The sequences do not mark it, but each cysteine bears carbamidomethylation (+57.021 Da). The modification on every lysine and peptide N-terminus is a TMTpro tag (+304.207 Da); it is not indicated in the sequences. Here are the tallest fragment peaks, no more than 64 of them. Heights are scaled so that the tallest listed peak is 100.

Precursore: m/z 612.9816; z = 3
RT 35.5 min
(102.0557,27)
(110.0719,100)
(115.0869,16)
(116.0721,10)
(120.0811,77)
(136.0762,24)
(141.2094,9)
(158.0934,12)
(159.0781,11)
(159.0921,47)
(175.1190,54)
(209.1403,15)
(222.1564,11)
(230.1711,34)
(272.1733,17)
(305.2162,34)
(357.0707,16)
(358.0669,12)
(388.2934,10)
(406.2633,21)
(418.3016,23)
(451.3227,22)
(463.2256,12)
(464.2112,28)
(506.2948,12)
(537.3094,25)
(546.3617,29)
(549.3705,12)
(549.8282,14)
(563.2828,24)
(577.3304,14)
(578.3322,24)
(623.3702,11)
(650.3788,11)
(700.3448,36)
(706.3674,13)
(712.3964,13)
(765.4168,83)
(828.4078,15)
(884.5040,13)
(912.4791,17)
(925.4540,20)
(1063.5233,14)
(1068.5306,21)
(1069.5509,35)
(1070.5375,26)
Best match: TMLDFPQHVSSDR
Estimated confidence: very strong, 99%
PTMs: only the fixed ones
Calculated monoisotopic mass: 1835.9161 Da
Share of listed intensity explained: 51%
From protein: Neurolysin, mitochondrial (Nln, Q91YP2)
Measured neutral mass: 1835.923 Da
Peak identities:
110.0719  imm H
765.4168  b4
120.0811  imm F
175.1190  y1
700.3448  y6
305.2162  tag ion
464.2112  y4
537.3094  b2
563.2828  y5
406.2633  b1
925.4540  y8
912.4791  b5
828.4078  y7
463.2256  y8++
158.0934  y1-NH3
650.3788  b3

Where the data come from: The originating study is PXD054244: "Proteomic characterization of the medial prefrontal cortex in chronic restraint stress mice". The sample comes from Mus musculus. The sample: material: medial prefrontal cortex. The digest was prepared with trypsin. The measurements were made on Orbitrap Fusion Lumos.